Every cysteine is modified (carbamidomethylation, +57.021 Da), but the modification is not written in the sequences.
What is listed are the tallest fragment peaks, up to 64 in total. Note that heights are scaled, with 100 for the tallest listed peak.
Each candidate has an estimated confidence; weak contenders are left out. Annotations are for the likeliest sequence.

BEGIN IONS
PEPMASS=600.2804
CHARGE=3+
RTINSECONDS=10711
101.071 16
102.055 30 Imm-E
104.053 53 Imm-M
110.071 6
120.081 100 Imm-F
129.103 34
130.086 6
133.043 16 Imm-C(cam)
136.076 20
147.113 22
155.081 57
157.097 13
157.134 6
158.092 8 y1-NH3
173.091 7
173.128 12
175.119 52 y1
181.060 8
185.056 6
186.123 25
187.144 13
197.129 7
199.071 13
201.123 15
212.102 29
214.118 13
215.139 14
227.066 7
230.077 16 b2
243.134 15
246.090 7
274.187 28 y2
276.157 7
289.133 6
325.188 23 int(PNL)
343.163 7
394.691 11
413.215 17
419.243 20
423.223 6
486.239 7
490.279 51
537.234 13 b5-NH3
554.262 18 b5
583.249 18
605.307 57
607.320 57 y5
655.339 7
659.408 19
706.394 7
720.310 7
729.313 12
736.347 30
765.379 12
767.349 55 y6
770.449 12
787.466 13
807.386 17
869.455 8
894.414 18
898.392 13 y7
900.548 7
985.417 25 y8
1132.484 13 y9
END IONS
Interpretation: DNPNLLFSMCGFEVR, 0.99
Modified residues: only the fixed ones; Formula: C78H119N21O24S2; Theoretical neutral mass: 1797.8178 Da; Precursor mass error: +0.9 ppm; Bond coverage: 9 of 14; Neutral mass: 1797.819 Da
Looks chimeric with: NVQALEIELQSQLALK [z=3] - 147.113 y1, 214.118 b2, 413.215 b4, 655.339 b6, 659.408 y6, 787.466 y7, 900.548 y8

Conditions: Digestion enzyme: trypsin. Run on Q Exactive.